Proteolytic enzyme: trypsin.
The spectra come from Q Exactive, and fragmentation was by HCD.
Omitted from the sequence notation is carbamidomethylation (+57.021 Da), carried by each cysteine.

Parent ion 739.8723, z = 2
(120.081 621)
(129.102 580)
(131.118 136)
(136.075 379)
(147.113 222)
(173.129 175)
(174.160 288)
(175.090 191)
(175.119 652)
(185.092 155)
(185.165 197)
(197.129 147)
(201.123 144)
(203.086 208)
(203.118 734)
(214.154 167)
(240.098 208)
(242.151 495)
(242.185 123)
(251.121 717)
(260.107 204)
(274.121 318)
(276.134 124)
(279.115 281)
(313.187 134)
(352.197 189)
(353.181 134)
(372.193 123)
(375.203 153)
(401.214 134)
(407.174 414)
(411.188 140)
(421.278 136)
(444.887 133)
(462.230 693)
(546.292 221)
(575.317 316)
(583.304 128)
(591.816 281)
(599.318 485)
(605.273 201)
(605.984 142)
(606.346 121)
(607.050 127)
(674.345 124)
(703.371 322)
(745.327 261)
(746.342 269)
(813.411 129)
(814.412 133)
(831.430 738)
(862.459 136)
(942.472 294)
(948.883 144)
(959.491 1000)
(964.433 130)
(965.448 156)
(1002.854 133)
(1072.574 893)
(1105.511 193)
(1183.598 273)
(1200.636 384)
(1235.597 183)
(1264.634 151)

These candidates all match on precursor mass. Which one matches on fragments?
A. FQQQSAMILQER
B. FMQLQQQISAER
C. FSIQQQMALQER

It is B, FMQLQQQISAER. b and y ions matched: 2 for A, 12 for B and 1 for C.

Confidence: high
Peak identities: 959.491 = y8, 1072.574 = y9, 831.430 = y7, 251.121 = a2, 462.230 = y4, 175.119 = y1, 120.081 = Imm-F, 242.151 = int(QL), 407.174 = b3, 1200.636 = y10, 703.371 = y6, 575.317 = y5, 942.472 = y8-NH3, 279.115 = b2, 591.816 = y10-H2O^2, 1183.598 = y10-NH3, 260.107 = int(MQ), 352.197 = y6^2, 173.129 = int(IS-CO), 214.154 = int(QL-CO), 375.203 = y3, 201.123 = int(IS), 814.412 = y7-NH3, 813.411 = y7-H2O